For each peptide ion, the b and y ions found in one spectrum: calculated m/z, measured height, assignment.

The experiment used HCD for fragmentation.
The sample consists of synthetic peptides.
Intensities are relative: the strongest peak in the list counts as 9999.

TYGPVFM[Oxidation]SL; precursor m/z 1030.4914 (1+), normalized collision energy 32
219.134 = 1200 (y2)
265.118 = 1300 (b2)
322.140 = 3701 (b3)
366.169 = 6801 (y3)
419.193 = 1100 (b4)
513.238 = 9999 (y4)
518.261 = 3999 (b5)
612.306 = 400 (y5)
665.329 = 3100 (b6)
709.359 = 8500 (y6)
766.380 = 8798 (y7)
812.365 = 1100 (b7)
899.397 = 300 (b8)
929.444 = 600 (y8)

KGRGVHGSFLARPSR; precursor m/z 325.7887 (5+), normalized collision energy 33
171.616 = 200 (b3(2+))
175.119 = 3000 (y1)
180.106 = 400 (y3(2+))
186.124 = 200 (b2)
212.463 = 400 (b6(3+))
258.156 = 500 (y4(2+))
262.151 = 600 (y2)
293.675 = 7201 (y5(2+))
318.190 = 500 (b6(2+))
342.225 = 2600 (b3)
346.701 = 500 (b7(2+))
347.198 = 200 (b10(3+))
350.217 = 9999 (y6(2+))
359.204 = 5497 (y3)
376.540 = 500 (y10(3+))
390.217 = 300 (b8(2+))
399.246 = 200 (b4)
423.751 = 4499 (y7(2+))
428.570 = 100 (y12(3+))
463.751 = 200 (b9(2+))
467.267 = 2300 (y8(2+))
495.778 = 3798 (y9(2+))
564.307 = 300 (y10(2+))
586.342 = 100 (y5)
682.389 = 1100 (b13(2+))

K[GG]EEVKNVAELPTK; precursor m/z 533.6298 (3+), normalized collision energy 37
147.113 = 1800 (y1)
248.160 = 1500 (y2)
345.213 = 9999 (y3)
364.701 = 200 (b5(2+))
372.188 = 600 (b2)
421.722 = 400 (b6(2+))
458.297 = 2600 (y4)
471.256 = 400 (b7(2+))
500.295 = 600 (y9(2+))
501.230 = 900 (b3)
549.830 = 200 (y10(2+))
571.296 = 200 (b9(2+))
587.340 = 1400 (y5)
600.299 = 1100 (b4)
614.351 = 500 (y11(2+))
658.377 = 4299 (y6)
678.872 = 300 (y12(2+))
728.394 = 400 (b5)
757.445 = 1400 (y7)
842.437 = 200 (b6)
871.488 = 1100 (y8)
999.583 = 300 (y9)
1012.542 = 100 (b8)

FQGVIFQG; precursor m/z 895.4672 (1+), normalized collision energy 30
204.098 = 2500 (y2)
276.134 = 9799 (b2)
333.156 = 9999 (b3)
351.166 = 1700 (y3)
432.224 = 6899 (b4)
464.250 = 600 (y4)
545.308 = 1700 (b5)
692.377 = 700 (b6)